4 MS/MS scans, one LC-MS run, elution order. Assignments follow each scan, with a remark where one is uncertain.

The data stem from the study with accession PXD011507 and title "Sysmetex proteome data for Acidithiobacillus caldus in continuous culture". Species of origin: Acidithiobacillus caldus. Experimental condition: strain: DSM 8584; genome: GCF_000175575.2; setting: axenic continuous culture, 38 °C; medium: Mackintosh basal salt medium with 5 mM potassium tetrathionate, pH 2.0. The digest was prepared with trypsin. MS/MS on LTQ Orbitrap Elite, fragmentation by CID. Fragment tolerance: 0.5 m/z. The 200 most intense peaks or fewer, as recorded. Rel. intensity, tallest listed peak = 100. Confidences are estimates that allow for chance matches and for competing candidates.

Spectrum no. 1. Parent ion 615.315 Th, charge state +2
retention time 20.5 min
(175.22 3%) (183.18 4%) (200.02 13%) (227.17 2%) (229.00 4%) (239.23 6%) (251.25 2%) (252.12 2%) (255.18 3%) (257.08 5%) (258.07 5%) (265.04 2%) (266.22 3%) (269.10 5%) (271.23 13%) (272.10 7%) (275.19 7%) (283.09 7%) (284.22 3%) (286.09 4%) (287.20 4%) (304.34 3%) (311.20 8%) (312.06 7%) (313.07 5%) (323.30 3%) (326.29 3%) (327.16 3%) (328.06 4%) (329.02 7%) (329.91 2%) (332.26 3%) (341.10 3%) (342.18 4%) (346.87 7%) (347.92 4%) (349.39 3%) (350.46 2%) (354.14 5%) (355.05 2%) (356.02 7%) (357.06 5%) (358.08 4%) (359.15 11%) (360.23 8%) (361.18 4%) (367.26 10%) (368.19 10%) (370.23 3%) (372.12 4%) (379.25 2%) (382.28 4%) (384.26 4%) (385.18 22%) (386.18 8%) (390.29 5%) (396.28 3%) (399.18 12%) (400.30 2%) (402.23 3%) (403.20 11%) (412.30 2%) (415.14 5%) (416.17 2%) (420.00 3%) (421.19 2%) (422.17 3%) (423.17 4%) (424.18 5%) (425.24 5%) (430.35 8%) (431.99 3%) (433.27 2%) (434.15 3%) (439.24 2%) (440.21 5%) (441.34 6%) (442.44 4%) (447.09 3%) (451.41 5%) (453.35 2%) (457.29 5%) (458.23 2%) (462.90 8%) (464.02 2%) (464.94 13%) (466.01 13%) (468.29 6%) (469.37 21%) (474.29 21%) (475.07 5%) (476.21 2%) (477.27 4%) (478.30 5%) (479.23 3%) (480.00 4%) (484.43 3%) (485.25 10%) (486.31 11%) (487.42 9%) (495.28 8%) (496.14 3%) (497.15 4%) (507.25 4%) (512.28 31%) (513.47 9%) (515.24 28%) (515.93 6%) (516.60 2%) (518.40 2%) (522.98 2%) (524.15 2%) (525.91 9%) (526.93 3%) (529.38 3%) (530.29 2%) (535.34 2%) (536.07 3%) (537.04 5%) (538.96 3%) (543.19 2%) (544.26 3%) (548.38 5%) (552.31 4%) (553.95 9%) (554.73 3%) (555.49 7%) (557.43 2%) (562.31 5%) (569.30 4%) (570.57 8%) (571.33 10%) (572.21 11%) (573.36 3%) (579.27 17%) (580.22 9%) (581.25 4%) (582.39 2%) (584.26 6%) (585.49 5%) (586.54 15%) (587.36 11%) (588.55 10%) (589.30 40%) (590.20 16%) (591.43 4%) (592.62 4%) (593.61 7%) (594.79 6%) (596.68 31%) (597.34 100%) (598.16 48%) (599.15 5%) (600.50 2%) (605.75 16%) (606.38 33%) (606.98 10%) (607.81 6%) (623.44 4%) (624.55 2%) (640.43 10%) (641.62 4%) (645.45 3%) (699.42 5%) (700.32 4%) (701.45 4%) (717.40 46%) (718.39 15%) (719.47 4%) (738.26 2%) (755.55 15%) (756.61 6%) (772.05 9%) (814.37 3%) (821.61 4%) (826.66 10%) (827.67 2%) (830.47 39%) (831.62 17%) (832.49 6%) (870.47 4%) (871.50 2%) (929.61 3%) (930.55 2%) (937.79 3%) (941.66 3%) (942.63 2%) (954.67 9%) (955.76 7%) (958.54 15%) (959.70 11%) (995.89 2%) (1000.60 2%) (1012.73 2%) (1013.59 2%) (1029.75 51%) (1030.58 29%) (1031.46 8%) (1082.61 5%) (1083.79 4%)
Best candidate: AQAQLQDAQQK with an M+1 precursor, probable, 90%
Explained intensity: 32%
Cleavages seen: 9 of 10
Taxon: Acidithiobacillus caldus
Peak identities: 200.02 [b2], 271.23 [b3], 275.19 [y2], 385.18 [y3-H2O], 386.18 [y3-H2O isotope], 399.18 [b4], 400.30 [b4 isotope], 403.20 [y3], 474.29 [y4], 495.28 [b5-NH3], 496.14 [b5-NH3 isotope], 512.28 [b5], 513.47 [b5 isotope], 571.33 [y5-H2O], 589.30 [y5], 590.20 [y5 isotope], 605.75 [prec-H2O++], 640.43 [b6], 641.62 [b6 isotope], 699.42 [y6-H2O], 717.40 [y6], 718.39 [y6 isotope], 830.47 [y7], 831.62 [y7 isotope], 958.54 [y8], 959.70 [y8 isotope], 1029.75 [y9], 1030.58 [y9 isotope], 1082.61 [b10], 1083.79 [b10 isotope]

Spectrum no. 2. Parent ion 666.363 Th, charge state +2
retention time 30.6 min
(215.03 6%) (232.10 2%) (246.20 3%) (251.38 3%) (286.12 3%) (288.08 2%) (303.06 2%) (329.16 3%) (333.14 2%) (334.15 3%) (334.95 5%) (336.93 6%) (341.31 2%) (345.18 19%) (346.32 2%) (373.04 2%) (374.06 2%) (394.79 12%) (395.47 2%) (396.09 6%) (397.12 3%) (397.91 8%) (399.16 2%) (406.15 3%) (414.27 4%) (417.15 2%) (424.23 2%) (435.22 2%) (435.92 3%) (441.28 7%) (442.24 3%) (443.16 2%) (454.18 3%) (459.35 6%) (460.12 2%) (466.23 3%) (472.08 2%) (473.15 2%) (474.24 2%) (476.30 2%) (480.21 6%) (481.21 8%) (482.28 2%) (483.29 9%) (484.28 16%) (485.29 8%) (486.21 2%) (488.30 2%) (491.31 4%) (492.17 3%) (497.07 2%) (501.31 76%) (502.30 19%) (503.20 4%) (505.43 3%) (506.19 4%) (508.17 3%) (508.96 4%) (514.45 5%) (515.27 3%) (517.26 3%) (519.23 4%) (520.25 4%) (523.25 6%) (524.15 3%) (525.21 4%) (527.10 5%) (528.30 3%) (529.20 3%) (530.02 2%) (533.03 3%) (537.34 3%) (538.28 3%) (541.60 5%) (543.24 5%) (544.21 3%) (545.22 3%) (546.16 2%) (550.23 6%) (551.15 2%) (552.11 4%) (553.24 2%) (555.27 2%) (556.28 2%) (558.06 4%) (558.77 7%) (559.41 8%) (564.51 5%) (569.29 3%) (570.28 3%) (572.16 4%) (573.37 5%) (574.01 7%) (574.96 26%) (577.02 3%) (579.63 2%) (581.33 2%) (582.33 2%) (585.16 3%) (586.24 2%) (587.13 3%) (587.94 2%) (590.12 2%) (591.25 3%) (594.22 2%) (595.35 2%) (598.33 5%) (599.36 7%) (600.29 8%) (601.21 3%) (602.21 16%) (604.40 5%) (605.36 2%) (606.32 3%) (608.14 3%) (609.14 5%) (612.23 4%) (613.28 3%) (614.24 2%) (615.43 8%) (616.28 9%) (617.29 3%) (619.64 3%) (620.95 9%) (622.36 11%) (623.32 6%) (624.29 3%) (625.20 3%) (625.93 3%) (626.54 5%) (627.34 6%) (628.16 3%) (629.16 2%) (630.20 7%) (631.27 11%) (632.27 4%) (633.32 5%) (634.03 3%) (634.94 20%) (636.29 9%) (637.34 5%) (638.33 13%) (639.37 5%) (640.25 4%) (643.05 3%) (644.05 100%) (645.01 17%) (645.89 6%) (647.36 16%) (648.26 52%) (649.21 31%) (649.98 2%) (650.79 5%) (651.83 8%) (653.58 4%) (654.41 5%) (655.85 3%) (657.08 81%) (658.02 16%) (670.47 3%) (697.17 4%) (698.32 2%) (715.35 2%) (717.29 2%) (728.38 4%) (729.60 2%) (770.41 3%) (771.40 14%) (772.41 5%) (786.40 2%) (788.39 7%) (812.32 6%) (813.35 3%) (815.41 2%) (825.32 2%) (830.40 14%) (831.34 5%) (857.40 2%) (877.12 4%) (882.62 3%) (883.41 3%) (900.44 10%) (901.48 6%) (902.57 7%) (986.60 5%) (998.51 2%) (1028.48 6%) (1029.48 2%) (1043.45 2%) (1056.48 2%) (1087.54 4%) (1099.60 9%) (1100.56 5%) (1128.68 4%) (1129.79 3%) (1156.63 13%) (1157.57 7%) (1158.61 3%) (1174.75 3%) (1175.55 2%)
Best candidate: TLAQETADRGIR with an M+1 precursor, secure, 99%
Explained intensity: 29%
Cleavages seen: 9 of 11
Taxon: Acidithiobacillus caldus
Peak identities: 286.12 [b3], 345.18 [y3], 394.79 [y7++], 414.27 [b4], 483.29 [y4-H2O], 484.28 [y4-NH3], 501.31 [y4], 502.30 [y4 isotope], 525.21 [b5-H2O], 543.24 [b5], 615.43 [y11++], 616.28 [y5], 617.29 [y5 isotope], 657.08 [prec-H2O++], 715.35 [b7], 770.41 [y7-H2O], 771.40 [y7-NH3], 772.41 [y7-NH3 isotope], 788.39 [y7], 812.32 [b8-H2O], 830.40 [b8], 831.34 [b8 isotope], 900.44 [y8-NH3], 901.48 [y8-NH3 isotope], 1043.45 [b10], 1099.60 [y10-NH3], 1100.56 [y10-NH3 isotope], 1156.63 [b11], 1157.57 [b11 isotope]

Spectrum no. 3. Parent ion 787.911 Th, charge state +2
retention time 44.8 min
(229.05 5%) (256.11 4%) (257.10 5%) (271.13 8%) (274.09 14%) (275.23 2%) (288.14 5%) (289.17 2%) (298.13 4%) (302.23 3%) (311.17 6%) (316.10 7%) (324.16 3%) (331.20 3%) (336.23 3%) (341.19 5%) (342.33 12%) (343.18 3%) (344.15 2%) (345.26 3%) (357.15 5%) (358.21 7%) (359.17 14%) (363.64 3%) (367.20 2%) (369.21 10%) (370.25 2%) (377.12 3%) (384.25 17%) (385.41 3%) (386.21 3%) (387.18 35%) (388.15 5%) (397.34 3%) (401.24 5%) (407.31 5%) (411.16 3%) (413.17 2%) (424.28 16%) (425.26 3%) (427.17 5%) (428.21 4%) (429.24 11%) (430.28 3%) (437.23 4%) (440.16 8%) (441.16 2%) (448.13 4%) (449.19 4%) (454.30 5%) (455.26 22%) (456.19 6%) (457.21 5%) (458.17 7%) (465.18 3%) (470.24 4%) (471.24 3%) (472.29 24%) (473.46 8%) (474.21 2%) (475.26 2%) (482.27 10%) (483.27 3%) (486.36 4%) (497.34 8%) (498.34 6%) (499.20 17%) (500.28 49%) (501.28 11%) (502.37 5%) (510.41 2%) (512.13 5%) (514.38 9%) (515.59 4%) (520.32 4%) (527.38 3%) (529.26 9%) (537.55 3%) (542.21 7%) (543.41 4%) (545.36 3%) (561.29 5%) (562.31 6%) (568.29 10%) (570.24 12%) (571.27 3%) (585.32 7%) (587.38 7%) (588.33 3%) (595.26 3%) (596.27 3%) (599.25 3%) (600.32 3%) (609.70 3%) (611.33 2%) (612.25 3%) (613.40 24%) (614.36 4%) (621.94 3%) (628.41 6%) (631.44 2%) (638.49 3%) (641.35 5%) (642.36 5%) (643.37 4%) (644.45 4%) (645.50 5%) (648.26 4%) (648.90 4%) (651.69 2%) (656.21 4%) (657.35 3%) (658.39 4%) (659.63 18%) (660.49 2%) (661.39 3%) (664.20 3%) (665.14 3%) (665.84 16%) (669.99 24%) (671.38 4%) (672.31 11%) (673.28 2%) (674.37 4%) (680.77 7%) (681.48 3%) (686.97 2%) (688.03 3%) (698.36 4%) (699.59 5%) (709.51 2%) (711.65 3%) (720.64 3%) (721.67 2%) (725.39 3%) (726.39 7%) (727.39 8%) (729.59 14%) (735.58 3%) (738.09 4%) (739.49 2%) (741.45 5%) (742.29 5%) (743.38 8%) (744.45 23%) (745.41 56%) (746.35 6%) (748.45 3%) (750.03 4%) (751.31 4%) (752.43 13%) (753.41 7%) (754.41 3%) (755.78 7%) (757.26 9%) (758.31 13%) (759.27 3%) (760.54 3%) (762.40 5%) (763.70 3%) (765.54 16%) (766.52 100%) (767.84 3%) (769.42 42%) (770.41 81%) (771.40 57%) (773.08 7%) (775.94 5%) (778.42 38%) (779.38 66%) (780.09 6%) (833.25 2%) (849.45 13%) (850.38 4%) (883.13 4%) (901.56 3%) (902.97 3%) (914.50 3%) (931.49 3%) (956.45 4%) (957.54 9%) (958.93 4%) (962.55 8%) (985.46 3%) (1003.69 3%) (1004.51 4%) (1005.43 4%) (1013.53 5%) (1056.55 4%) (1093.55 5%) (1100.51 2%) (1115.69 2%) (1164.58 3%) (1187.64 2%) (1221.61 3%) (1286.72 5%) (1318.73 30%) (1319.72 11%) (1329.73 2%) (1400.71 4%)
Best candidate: [Carbamyl]-GRPGAMISTVSSVGGR, uncertain, 50%
Peak identities: 257.10 [b2], 336.23 [b3-H2O], 411.16 [b4], 454.30 [a5], 475.26 [y5], 482.27 [b5], 483.27 [b5 isotope], 562.31 [y6], 613.40 [b6], 614.36 [b6 isotope], 661.39 [y7], 726.39 [b7], 744.45 [y8-H2O], 745.41 [y8-NH3], 746.35 [y8-NH3 isotope], 762.40 [y8], 779.38 [prec-H2O++], 849.45 [y9], 850.38 [y9 isotope], 914.50 [b9], 962.55 [y10], 1013.53 [b10], 1100.51 [b11], 1187.64 [b12], 1286.72 [b13], 1318.73 [y14], 1319.72 [y14 isotope], 1400.71 [b15]

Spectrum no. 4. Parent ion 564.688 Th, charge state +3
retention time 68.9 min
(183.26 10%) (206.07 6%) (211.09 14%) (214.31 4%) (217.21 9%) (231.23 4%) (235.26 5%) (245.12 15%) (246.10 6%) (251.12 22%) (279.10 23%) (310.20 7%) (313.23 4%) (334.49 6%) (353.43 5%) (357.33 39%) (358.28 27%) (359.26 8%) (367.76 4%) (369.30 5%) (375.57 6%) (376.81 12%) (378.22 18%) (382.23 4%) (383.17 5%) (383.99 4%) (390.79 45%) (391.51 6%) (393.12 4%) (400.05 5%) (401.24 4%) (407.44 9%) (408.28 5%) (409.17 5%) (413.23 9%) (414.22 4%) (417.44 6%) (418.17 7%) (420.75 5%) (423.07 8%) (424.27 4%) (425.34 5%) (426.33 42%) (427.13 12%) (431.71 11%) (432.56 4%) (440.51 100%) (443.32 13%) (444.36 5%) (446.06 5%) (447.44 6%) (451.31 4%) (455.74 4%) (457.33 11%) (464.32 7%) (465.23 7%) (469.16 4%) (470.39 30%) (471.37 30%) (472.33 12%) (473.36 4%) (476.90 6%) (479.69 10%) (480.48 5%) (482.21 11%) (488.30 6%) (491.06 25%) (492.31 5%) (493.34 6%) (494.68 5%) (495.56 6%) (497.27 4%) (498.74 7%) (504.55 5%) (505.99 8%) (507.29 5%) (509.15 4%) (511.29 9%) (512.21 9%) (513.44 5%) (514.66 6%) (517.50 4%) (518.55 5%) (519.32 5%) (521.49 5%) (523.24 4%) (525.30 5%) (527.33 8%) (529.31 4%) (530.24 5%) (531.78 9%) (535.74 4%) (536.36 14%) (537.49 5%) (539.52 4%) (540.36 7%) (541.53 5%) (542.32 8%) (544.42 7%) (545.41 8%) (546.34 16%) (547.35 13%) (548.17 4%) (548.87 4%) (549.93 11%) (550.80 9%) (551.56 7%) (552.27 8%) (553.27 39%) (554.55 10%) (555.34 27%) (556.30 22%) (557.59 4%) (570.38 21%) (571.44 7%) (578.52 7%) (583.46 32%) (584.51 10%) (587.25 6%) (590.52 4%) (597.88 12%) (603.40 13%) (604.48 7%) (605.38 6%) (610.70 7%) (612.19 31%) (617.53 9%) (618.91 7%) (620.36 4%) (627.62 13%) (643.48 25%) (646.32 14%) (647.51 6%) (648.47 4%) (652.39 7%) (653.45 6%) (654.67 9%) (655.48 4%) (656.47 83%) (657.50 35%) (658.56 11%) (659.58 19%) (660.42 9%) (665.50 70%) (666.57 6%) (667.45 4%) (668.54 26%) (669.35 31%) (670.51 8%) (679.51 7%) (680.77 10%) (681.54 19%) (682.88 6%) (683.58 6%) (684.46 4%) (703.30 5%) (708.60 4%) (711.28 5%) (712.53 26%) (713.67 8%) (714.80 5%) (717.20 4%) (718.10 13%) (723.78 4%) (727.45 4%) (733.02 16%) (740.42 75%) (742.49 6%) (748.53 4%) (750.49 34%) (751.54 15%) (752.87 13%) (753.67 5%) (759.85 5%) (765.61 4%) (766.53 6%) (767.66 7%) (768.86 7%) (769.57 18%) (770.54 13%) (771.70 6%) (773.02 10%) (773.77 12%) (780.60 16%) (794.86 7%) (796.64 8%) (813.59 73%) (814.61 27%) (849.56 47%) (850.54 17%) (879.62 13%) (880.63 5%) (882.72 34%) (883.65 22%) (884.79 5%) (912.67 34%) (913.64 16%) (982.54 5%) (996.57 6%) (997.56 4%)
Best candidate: [Carbamyl]-RKLEPLVTELIPIK, probable, 85%
Explained intensity: 26%
Cleavages seen: 8 of 13
Taxon: Acidithiobacillus caldus
Peak identities: 357.33 [y3], 390.79 [b6++], 407.44 [y7++], 440.51 [b7++], 470.39 [y4], 491.06 [b8++], 555.34 [b9++], 570.38 [b4], 571.44 [b4 isotope], 583.46 [y5], 584.51 [y5 isotope], 612.19 [b10++], 668.54 [b11++], 712.53 [y6], 713.67 [y6 isotope], 773.77 [b13++], 780.60 [b6], 813.59 [y7], 814.61 [y7 isotope], 879.62 [b7], 880.63 [b7 isotope], 912.67 [y8], 913.64 [y8 isotope]